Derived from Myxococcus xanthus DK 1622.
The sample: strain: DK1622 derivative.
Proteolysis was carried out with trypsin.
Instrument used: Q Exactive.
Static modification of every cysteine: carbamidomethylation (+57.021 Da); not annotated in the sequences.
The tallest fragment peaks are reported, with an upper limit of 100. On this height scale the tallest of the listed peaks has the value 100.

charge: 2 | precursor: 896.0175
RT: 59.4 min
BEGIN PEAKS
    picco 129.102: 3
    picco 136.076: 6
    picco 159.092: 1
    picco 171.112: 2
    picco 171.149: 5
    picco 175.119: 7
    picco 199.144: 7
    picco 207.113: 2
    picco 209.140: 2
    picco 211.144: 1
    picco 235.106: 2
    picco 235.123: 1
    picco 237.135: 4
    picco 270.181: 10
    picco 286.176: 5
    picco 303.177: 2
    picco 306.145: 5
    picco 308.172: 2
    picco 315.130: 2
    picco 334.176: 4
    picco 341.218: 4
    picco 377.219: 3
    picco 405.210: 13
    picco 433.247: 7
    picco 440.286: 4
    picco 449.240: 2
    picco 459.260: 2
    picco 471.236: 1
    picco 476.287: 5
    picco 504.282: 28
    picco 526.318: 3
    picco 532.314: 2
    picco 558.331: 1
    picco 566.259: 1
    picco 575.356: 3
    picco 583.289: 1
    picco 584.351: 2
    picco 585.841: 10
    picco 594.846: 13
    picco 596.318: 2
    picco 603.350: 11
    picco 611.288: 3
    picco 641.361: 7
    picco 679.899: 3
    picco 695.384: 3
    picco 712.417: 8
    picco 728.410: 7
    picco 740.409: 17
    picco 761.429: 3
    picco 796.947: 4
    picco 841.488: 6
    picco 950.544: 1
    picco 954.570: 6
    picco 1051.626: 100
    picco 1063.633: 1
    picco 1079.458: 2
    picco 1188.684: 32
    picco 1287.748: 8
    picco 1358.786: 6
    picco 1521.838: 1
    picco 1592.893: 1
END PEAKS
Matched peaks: 1051.626 (y10+), 1188.684 (y11+), 504.282 (b5+), 740.409 (b7+), 594.846 (y11++), 603.350 (b6+), 270.181 (b3+), 585.841 (y11-H2O++), 712.417 (a7+), 1287.748 (y12+), 728.410 (y7+), 199.144 (b2+), 175.119 (y1+), 433.247 (b4+), 1358.786 (y13+), 841.488 (y8+), 954.570 (y9+), 136.076 (imm(Y)), 171.149 (a2+), 476.287 (a5+), 306.145 (internal AYA), 796.947 (y15++), 334.176 (internal VAY), 237.135 (internal VH), 761.429 (y14++), 679.899 (y13++), 575.356 (a6+), 526.318 (y10++), 308.172 (internal AVH), 209.140 (internal VH-CO), 235.106 (internal AY), 171.112 (internal VA), 584.351 (y5+), 532.314 (b10++), 303.177 (y2+), 207.113 (internal AY-CO), 1521.838 (y14+), 471.236 (internal YAVH), 1592.893 (y15+), 1063.633 (b10+), 950.544 (b9+), 211.144 (internal PI)
Best match: VVAYAVHPILSGPAIQR
Match confidence: 99%
Runners-up: none in contention
Mods: none; Monoisotopic mass: 1790.0203 Da; Error: +0.1 ppm; Cleavages seen: 12 of 16; Organism: Myxococcus xanthus; Observed mass: 1790.020 Da